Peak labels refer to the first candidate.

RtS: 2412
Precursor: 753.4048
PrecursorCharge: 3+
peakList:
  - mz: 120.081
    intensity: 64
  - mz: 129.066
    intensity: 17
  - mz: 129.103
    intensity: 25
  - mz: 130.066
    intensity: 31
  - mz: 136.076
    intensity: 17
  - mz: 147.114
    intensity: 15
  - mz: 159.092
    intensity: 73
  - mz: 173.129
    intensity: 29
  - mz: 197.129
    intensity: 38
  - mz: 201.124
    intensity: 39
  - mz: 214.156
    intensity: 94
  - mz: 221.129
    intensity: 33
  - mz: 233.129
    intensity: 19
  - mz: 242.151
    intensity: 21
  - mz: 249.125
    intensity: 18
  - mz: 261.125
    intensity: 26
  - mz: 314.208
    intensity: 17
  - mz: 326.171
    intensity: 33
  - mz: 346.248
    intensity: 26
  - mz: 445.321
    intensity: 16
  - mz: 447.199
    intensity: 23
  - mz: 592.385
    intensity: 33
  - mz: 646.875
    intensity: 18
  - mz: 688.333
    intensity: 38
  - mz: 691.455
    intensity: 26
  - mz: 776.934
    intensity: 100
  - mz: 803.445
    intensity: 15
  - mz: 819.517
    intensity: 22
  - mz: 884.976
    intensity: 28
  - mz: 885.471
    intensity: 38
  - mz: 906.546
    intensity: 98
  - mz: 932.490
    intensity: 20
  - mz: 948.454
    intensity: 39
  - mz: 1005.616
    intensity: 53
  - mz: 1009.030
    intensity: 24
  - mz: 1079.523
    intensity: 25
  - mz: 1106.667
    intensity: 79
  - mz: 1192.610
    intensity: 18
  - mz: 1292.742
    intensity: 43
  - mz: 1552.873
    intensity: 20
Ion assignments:
* 120.08 = Imm-F
* 129.10 = y1-H2O
* 136.08 = Imm-Y
* 147.11 = y1
* 159.09 = Imm-W
* 214.16 = a2
* 221.13 = internal TF-CO
* 233.13 = internal PY-CO
* 242.15 = b2
* 249.13 = internal TF
* 261.13 = internal PY
* 326.17 = b3-NH3
* 346.25 = y3
* 592.39 = y5
* 646.88 = y11 2+
* 688.33 = b6-H2O
* 691.46 = y6
* 776.93 = y13 2+
* 819.52 = y7
* 884.98 = y15 2+
* 885.47 = y15 2+ iso1
* 906.55 = y8
* 948.45 = b8-H2O
* 1005.62 = y9
* 1009.03 = y17 2+
* 1106.67 = y10
* 1292.74 = y11
* 1552.87 = y13
Proposed peptide: QITFSEPYWTVSQVFVAKK, 99%
Formula: C108H160N24O29
Protein match: Amino acid ABC transporter, periplasmic amino acid-binding protein (DVU_0386, Q72F29)
Measured neutral mass: 2257.193 Da
Probable second peptide in the scan: TVILM(ox)EMINNIAK, 2+, precursor 753.41. Ions: b2 201.12, b3 314.21, y7 803.45, y8 932.49, y9 1079.52, y10 1192.61

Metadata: Organisms in this study: Nitratidesulfovibrio vulgaris str. Hildenborough and Methanococcus maripaludis S2. Recorded for this sample: material: whole cells; medium: CCMA medium, anaerobic, 37 °C; time: stationary phase. Proteins were subjected to digestion with trypsin. For these measurements the instrument was Orbitrap Exploris 480 and fragmentation was done by HCD.